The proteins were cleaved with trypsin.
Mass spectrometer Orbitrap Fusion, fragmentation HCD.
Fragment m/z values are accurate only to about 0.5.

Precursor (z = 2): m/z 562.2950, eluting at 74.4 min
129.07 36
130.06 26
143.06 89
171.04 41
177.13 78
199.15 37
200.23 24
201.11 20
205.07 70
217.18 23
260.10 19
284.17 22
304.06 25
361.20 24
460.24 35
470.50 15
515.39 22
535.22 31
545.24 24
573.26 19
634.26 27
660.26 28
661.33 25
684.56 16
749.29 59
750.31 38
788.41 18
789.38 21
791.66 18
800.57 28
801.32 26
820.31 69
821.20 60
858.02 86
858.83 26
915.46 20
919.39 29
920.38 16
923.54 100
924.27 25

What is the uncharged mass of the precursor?
Multiplying (m/z − 1.00728) by 2 gives a neutral mass of 1122.575 Da.

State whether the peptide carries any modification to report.
No modification to report.

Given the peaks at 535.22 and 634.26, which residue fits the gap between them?
The observed gap, 99.04, agrees with the residue mass of valine (V), 99.07.

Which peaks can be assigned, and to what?
260.10: y2+ +LK, 361.20: y3+ +T, 535.22: y5+ +CA, 634.26: y6+ +V, 749.29: y7+ +D, 820.31: y8+ +A, 919.39: y9+ +V, 460.24: y9++, 205.07: b2+ +GF, 304.06: b3+ +V, 129.07: y1-H2O+, 177.13: a2+, 920.38: y9+ M+1

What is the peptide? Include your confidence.
1. GFVADVCATLK: 0.99

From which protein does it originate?
MGC83495 protein (vwa5a.2.L, Q6IND5), residues 29 to 39 (not unique: other genes encoding it, 3).

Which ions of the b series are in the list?
b2 and b3.